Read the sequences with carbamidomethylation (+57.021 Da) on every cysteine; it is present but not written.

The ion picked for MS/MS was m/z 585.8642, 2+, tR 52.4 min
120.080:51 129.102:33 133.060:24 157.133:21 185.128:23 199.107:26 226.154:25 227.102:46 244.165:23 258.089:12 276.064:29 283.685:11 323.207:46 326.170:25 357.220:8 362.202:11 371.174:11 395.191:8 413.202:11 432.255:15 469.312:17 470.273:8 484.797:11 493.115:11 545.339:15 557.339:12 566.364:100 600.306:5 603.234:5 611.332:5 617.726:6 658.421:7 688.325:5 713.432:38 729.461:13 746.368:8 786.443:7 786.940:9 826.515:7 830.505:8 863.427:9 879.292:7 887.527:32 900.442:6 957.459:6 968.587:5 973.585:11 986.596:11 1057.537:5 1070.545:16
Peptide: ALVGTALLGLSR, 99%
Calculated mass: 1169.7132 Da; Precursor mass error: +0.5 ppm; Bonds covered: 7 of 11; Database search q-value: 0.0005; Measured neutral mass: 1169.714 Da; Order not fixed by the main ion series: A1-L2, G9-R12
Matched peaks:
- 432.255: y4+
- 545.339: y5+
- 658.421: y6+
- 729.461: y7+
- 830.505: y8+
- 887.527: y9+
- 986.596: y10+
- 185.128: b2+
- 357.220: y3-H2O+
- 968.587: y10-H2O+
- 484.797: y10-H2O++
- 323.207: b4-H2O+
- 157.133: a2+
Another precursor seems to contribute: DCGCKPCICTVPEVSSVFIFPPKPK [z=5] - y2+ 244.165, b2+ 276.064, y4+ 469.312, b4+ 493.115, y5+ 566.364, y6+ 713.432, y7+ 826.515, y8+ 973.585

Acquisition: Taxonomy: Mycolicibacterium smegmatis. Conditions of this sample: material: cells; genotype: ApeB-FLAG; treatment: anhydrotetracycline induction; dose: 10 ng/mL anhydrotetracycline; time: stationary phase (24 h); medium: Middlebrook 7H9 with 0.2% glycerol and 0.05% Tween 80; extract: anti-FLAG immunoprecipitation eluate. The peptides result from digestion with trypsin. Which instrument and fragmentation? Orbitrap Fusion Lumos and HCD.